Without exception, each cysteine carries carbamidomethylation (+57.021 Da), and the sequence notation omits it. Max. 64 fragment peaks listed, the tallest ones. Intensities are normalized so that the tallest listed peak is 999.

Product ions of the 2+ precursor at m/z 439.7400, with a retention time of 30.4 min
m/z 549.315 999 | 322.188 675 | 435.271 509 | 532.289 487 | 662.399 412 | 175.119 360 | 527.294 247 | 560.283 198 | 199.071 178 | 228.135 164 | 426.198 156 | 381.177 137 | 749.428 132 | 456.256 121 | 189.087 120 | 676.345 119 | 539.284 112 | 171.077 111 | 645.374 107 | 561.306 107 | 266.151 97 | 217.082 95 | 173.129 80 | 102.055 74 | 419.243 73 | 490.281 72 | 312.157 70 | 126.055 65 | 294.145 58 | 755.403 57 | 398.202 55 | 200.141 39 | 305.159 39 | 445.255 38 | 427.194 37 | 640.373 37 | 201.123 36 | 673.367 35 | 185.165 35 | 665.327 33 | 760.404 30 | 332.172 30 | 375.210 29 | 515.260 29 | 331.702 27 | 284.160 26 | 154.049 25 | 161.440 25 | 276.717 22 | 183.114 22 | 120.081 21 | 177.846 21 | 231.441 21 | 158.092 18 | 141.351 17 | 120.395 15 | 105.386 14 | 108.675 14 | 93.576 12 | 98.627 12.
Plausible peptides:
* ESLNLFR (99%)
Modified residues: none
Calculated mass: 877.4658 Da
Protein: Dihydroorotase (pyrC, A0A0D8FVS4)
Protein positions: 235-241
Organism: Ferrimicrobium acidiphilum
Neutral mass: 877.465 Da
Residues the ladder does not order: none
Annotation: y4 (549.315), y2 (322.188), y3 (435.271), y4-NH3 (532.289), y5 (662.399), y1 (175.119), b2-H2O (199.071), int(LN) (228.135), b4-H2O (426.198), y6 (749.428), a2 (189.087), b5-H2O (539.284), y5-NH3 (645.374), b2 (217.082), int(SL-CO) (173.129), a1 (102.055), b3-H2O (312.157), int(LN-CO) (200.141), y2-NH3 (305.159), int(SL) (201.123), y5^2 (331.702), int(SL-H2O) (183.114), immonium F (120.081), y1-NH3 (158.092)

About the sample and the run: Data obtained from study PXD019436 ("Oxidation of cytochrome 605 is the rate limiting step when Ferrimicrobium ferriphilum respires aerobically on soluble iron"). Sample source (organism): Ferrimicrobium acidiphilum DSM 19497. Experimental condition: strain: DSM 19497; material: cells. Digestion: trypsin. MS instrument: Orbitrap Fusion | fragmentation: HCD.